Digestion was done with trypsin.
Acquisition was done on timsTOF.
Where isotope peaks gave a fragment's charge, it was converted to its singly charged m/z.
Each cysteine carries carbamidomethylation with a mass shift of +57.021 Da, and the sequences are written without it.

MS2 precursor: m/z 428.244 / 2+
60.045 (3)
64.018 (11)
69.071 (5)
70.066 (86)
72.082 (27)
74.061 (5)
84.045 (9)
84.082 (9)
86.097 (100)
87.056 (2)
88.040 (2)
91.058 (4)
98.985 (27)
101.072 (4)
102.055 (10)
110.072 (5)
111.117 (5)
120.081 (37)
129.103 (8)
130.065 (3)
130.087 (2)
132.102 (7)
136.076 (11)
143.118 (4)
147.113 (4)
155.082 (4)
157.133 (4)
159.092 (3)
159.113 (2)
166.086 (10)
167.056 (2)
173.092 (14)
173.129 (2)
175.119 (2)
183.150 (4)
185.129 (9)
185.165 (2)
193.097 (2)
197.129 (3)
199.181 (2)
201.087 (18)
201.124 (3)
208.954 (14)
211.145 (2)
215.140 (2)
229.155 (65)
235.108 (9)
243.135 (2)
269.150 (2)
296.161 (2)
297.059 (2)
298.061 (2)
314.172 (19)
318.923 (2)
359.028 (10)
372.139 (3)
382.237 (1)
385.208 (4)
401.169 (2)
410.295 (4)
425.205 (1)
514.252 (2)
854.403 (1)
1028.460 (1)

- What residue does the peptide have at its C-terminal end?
  L/I, leucine or isoleucine.

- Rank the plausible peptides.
  AELAELPL
Probability: 0.99

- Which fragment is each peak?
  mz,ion
86.097,imm L/I
70.066,imm P
229.155,y2
314.172,b3
201.087,b2
173.092,a2
102.055,imm E
84.045,imm E-H2O
185.129,internal LA
132.102,y1
157.133,internal LA-CO
385.208,b4
211.145,y2-H2O
215.140,internal EL-CO
514.252,b5
296.161,b3-H2O
243.135,internal EL

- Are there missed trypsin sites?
  No missed sites.

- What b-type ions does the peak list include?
  b2, b3, b4 and b5.

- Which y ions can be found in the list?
  y1 and y2.

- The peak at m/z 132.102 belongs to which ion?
  m/z: 132.102 | Ion: y1 | Description: the last residue (L), charge 1+